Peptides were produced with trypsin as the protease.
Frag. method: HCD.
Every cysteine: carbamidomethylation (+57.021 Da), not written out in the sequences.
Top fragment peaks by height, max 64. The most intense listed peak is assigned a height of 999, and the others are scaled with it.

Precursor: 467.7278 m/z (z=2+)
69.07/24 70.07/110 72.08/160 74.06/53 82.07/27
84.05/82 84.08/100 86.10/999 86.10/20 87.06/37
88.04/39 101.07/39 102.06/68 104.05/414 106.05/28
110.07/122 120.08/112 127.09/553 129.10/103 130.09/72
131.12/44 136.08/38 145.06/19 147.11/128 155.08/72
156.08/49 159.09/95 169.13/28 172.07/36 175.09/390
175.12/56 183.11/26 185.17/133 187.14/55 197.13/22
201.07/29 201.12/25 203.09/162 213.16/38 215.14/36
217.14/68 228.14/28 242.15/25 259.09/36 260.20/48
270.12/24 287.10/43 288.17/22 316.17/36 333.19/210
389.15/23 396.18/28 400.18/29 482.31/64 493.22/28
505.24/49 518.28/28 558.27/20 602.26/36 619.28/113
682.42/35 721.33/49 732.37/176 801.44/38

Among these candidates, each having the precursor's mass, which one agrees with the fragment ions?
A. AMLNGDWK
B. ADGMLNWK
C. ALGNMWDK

AMLNGDWK, labeled A.

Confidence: confident, 99%
Explained peaks: 84.08 imm. K-NH3 | 86.10 imm. L/I | 87.06 imm. N | 88.04 imm. D | 104.05 imm. M | 129.10 y1-H2O+ | 130.09 y1-NH3+ | 147.11 y1+ | 159.09 imm. W | 172.07 internal-NG | 175.09 a2+ | 203.09 b2+ | 228.14 internal-LN | 287.10 internal-NGD | 316.17 b3+ | 333.19 y2+ | 400.18 internal-LNGD | 505.24 y4+ | 602.26 b6+ | 619.28 y5+ | 732.37 y6+